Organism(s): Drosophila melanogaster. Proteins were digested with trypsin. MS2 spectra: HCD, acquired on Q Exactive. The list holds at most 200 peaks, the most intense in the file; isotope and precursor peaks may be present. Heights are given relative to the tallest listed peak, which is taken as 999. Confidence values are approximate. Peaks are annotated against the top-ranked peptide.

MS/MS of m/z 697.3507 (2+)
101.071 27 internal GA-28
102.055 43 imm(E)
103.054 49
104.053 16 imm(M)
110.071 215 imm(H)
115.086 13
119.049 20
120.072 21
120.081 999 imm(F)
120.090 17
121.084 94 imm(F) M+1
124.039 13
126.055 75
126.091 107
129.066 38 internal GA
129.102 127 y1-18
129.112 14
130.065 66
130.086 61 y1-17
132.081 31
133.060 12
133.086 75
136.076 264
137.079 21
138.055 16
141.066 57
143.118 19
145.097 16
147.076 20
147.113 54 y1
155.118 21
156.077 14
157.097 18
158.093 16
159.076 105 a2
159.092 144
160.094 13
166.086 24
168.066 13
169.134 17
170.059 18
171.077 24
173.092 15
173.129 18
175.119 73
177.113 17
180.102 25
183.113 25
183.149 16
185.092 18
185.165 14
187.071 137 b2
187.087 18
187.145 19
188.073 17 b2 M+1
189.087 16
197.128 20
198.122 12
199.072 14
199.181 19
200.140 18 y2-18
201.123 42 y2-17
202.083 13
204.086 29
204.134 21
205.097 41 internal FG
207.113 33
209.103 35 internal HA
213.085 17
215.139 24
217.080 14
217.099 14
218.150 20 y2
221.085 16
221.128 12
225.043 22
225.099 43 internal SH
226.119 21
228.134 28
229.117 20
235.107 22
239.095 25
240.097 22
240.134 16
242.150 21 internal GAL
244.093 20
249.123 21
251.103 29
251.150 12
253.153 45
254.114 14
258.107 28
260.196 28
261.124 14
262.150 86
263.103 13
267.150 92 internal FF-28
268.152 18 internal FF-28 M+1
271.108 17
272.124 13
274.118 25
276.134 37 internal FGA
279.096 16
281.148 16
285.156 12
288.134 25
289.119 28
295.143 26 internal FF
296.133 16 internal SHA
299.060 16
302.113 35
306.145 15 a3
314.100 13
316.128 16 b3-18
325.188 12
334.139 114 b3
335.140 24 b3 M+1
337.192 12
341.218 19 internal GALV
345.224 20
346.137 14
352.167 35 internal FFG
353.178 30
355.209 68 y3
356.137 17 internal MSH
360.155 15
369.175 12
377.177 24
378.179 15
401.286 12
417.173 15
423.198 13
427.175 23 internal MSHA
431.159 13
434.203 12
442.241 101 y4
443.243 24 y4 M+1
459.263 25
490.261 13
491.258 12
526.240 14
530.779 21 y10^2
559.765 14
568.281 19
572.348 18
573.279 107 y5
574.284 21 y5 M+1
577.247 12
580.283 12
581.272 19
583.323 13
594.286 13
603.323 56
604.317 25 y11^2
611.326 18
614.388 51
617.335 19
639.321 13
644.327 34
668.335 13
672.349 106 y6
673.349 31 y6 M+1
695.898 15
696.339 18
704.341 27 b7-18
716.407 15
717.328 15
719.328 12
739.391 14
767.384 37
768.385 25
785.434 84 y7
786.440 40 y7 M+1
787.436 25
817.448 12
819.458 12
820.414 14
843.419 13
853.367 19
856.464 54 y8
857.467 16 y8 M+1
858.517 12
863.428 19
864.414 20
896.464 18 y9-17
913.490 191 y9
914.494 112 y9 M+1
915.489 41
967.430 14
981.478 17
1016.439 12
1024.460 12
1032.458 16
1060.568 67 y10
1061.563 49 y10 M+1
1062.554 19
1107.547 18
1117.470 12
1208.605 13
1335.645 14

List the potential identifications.
GEFFGALVMSHAK
Confidence: 99%

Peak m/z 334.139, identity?
Peak at m/z 334.139, assigned b3: the first 3 residues (GEF), charge 1+.

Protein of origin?
Larval serum protein 1 beta chain (Lsp1beta, P11996), residues 92 to 104.

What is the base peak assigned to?
The annotation at m/z 120.081 is imm(F), which stands for the immonium ion of phenylalanine.